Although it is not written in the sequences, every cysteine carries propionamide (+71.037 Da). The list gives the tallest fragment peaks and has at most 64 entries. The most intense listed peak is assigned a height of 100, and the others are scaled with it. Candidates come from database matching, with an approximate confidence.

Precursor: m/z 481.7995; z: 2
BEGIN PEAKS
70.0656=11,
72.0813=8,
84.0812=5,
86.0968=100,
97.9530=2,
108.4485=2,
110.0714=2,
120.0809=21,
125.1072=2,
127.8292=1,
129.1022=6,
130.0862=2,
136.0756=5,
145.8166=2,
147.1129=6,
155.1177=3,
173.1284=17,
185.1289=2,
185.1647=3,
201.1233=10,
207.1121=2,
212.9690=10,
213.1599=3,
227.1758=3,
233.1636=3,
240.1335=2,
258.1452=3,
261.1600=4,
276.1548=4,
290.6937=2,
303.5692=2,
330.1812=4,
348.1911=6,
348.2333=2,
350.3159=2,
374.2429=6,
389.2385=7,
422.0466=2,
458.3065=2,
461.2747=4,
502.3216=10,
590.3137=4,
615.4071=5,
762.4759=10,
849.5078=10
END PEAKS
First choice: LSFLLLEK, near certain
Molecular formula: C47H79N9O12 | Theoretical neutral mass: 961.5848 Da | Precursor mass error: -0.4 ppm | Intensity explained: 77% | Cleavages seen: 7 of 7 | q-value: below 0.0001 | Source protein: Triokinase/FMN cyclase (TKFC, Q58DK4) | Protein positions: 435-442 | Order taken from the database: none
Fragment ions:
mz,ion
86.0968,L/I immonium
120.0809,F immonium
173.1284,a2
762.4759,y6
849.5078,y7
201.1233,b2
502.3216,y4
389.2385,y3
129.1022,y1-H2O
348.1911,b3
147.1129,y1
374.2429,int. FLL
615.4071,y5
84.0812,K-NH3 immonium
276.1548,y2
461.2747,b4
330.1812,b3-H2O
261.1600,int. FL
258.1452,y2-H2O
227.1758,int. LL
233.1636,int. FL-CO
130.0862,y1-NH3

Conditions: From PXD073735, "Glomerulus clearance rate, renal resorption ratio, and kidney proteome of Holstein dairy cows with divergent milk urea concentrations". In terms of species, the sample is from Bos taurus. Sample conditions: strain: German Holstein; material: kidney cortex and medulla; medium: total mixed ration, 15% crude protein. Digestion enzyme: trypsin. Which instrument? Q Exactive HF.